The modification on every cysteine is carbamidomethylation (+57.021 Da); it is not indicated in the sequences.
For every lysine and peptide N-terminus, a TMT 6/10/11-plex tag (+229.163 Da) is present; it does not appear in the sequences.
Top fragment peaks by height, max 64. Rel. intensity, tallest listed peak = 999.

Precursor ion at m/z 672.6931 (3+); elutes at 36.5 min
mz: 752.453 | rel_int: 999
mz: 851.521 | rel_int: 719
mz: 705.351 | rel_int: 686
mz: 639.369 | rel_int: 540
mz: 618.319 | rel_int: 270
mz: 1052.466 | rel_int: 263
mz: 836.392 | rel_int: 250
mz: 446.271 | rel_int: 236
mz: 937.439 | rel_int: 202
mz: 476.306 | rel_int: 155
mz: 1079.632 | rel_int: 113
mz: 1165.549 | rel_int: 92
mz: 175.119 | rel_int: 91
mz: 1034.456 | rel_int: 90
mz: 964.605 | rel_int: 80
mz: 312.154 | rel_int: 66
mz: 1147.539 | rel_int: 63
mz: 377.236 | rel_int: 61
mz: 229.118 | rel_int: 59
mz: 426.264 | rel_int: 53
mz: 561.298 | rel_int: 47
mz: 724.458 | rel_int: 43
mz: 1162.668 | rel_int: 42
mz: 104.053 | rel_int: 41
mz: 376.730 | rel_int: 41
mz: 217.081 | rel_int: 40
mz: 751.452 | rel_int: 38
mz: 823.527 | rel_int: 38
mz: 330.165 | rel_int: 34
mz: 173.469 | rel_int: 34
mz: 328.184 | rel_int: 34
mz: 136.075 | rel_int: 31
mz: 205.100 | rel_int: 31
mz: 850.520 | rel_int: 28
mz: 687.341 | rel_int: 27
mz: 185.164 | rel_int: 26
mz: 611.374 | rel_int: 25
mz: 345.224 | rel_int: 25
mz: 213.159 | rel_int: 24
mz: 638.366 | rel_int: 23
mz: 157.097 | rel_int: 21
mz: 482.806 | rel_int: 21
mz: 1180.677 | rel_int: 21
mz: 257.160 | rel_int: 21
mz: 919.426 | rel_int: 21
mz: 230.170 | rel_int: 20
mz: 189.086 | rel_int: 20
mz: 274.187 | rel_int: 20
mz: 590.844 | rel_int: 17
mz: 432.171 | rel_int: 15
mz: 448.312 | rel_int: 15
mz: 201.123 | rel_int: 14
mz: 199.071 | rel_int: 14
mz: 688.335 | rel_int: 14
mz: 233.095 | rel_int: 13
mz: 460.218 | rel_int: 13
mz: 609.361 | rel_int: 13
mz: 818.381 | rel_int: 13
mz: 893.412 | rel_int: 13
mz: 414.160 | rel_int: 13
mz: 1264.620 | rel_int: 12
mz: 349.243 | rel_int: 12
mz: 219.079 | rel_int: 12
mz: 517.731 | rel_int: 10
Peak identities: 104.053: immonium M, 136.075: immonium Y, 175.119: y1, 185.164: int(LV-CO), 189.086: int(DT-CO), 199.071: int(DT-H2O), 201.123: int(LD-CO), 205.100: int(TM-CO), 213.159: int(LV), 217.081: int(DT), 219.079: int(MS), 229.118: int(LD), 230.170: tag ion, 233.095: int(TM), 257.160: y2-NH3, 274.187: y2, 312.154: int(LDT-H2O), 328.184: int(VLD), 330.165: int(LDT), 345.224: y3, 349.243: a1, 377.236: b1, 446.271: y4, 448.312: a2, 460.218: y9-H2O++, 476.306: b2, 517.731: y10-H2O++, 561.298: y5, 611.374: a3, 618.319: y6, 639.369: b3, 687.341: y7-H2O, 705.351: y7, 724.458: a4, 752.453: b4, 818.381: y8-H2O, 823.527: a5, 836.392: y8, 851.521: b5, 919.426: y9-H2O, 937.439: y9, 964.605: b6, 1034.456: y10-H2O, 1052.466: y10, 1079.632: b7, 1147.539: y11-H2O, 1162.668: b8-H2O, 1165.549: y11, 1180.677: b8, 1264.620: y12
Rank 1: FVYLVLDTMSGDTAVR
ID confidence: 99%
Alternatives: none found
Calculated mass: 2015.0601 Da
Share of listed intensity explained: 94%
Protein: Neutral ceramidase (CTHT_0041230, G0SA72)
Location: 113-128
Species: Chaetomium thermophilum
Neutral mass: 2015.057 Da
Order not shown by the fragments: none

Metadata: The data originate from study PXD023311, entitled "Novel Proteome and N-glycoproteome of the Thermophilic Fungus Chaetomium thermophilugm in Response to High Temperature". Origin (species): Thermochaetoides thermophila. The digest was prepared with trypsin. For these measurements the instrument was Q Exactive Plus and fragmentation was done by HCD.